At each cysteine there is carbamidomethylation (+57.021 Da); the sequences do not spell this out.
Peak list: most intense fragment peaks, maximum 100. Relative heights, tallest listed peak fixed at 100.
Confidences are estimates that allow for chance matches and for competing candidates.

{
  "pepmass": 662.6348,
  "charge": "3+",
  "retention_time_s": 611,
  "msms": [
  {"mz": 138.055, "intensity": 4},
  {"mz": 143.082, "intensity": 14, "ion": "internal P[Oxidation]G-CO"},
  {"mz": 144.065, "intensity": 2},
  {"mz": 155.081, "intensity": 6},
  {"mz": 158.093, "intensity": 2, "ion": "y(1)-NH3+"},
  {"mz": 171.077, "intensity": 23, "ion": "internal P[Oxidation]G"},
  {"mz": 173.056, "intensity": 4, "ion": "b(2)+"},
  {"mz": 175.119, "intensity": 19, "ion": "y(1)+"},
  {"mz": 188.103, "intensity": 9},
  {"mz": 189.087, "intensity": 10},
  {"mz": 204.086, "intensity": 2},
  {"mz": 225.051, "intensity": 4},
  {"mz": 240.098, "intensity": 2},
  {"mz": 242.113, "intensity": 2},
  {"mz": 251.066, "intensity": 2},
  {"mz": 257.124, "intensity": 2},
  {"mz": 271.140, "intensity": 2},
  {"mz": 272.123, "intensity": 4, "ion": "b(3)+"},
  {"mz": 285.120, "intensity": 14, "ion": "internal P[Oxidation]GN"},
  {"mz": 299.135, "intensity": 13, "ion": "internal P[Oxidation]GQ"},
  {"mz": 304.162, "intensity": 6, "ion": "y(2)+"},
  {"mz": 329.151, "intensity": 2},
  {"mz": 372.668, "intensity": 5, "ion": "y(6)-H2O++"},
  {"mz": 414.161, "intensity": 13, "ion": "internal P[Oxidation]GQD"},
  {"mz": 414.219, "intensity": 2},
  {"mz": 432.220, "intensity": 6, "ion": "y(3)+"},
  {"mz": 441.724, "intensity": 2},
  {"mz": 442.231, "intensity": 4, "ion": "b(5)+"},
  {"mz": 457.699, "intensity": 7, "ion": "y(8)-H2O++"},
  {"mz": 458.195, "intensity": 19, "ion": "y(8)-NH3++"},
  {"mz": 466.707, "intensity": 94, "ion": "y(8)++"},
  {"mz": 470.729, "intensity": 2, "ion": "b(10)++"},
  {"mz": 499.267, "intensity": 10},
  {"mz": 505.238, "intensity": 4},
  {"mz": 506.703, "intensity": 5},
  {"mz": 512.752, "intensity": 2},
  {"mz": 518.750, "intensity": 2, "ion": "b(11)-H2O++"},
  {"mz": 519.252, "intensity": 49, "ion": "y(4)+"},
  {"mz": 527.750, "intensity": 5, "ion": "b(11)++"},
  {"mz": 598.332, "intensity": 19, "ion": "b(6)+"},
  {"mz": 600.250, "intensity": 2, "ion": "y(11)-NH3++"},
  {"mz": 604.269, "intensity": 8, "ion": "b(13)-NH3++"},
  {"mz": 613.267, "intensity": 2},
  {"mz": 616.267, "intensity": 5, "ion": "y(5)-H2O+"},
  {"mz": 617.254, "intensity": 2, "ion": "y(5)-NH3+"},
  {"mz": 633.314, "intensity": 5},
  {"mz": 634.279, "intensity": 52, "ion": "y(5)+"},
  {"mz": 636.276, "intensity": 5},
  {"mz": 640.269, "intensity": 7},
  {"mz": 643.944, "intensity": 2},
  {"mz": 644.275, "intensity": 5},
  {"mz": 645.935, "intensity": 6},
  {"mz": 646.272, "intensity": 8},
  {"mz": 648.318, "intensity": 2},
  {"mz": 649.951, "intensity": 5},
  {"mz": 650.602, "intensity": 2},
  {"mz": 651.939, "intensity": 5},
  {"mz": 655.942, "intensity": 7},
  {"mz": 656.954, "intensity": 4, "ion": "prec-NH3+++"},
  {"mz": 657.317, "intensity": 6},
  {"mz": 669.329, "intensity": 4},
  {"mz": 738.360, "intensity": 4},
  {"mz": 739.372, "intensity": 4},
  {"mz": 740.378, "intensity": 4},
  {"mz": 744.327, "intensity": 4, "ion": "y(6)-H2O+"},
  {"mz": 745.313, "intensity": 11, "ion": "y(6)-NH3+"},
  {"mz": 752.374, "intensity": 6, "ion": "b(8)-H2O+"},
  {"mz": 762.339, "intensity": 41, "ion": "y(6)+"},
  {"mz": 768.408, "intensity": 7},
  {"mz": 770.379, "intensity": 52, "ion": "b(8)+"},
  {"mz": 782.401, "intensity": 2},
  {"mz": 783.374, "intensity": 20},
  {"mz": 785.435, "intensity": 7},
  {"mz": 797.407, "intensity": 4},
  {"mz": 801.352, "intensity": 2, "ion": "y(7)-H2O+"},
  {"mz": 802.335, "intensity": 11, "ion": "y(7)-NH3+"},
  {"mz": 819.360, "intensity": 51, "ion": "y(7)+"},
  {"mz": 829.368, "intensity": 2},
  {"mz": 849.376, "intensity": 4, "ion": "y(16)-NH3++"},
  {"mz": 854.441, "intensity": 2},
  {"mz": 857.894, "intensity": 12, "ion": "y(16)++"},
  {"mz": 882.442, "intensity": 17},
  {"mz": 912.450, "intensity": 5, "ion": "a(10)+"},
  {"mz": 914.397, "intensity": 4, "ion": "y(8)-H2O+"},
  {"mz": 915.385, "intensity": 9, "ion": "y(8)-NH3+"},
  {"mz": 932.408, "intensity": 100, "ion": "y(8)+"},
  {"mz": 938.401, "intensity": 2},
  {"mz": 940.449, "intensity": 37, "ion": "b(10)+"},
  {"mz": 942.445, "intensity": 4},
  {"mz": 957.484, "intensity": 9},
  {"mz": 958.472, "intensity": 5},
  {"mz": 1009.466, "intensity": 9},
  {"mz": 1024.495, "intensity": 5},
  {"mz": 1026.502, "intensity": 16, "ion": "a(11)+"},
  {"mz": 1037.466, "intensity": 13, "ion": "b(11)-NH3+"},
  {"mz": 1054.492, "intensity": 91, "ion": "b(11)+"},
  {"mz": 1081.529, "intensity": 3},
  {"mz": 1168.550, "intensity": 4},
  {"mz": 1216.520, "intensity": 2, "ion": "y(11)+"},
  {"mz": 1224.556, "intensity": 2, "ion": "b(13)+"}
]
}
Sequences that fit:
1. GDVGIRGDP[Oxidation]GNP[Oxidation]GQDSQER, probability 75%

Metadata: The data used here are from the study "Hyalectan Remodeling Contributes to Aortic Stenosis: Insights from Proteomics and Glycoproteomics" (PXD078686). The biological source of the sample is Homo sapiens. The proteins had been digested by trypsin. These are HCD spectra acquired on Q Exactive HF.